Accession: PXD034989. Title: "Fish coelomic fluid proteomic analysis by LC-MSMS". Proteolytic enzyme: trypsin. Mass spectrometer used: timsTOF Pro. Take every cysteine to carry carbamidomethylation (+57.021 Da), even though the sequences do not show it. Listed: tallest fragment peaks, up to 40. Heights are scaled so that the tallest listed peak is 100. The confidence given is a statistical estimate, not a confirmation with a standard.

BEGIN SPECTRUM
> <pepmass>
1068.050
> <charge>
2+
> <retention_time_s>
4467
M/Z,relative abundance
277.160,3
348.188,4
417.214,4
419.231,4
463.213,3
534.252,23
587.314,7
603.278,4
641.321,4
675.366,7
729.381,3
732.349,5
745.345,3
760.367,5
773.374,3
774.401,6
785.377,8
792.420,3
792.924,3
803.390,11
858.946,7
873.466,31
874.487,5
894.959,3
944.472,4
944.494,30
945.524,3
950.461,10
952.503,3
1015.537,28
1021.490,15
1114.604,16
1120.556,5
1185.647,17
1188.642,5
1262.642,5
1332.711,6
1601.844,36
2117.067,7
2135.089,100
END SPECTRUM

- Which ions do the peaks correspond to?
  348.19 -> b3, 417.21 -> internal PTAF, 419.23 -> b4, 534.25 -> b5, 587.31 -> y6-17, 675.37 -> y7, 732.35 -> b7, 785.38 -> b8-18, 792.42 -> y17-18^2+, 792.92 -> y17-17^2+, 803.39 -> b8, 858.95 -> y18^2+, 873.47 -> y9, 944.49 -> y10, 950.46 -> b9, 1015.54 -> y11, 1021.49 -> b10, 1114.60 -> y12, 1120.56 -> b11, 1185.65 -> y13, 1262.64 -> b13, 1332.71 -> y14, 1601.84 -> y17, 2135.09 -> p

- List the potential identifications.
  AYLADPTAFAVAAPTASAAVEK (confidence 99%)

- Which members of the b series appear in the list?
  b3, b4, b5, b7, b8, b9, b10, b11 and b13.

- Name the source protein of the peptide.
  60S acidic ribosomal protein P0 (LOC113070225, A0A6P6MS58, Carassius auratus), residues 267 to 288.

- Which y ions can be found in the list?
  y7, y9, y10, y11, y12, y13, y14, y17 and y18.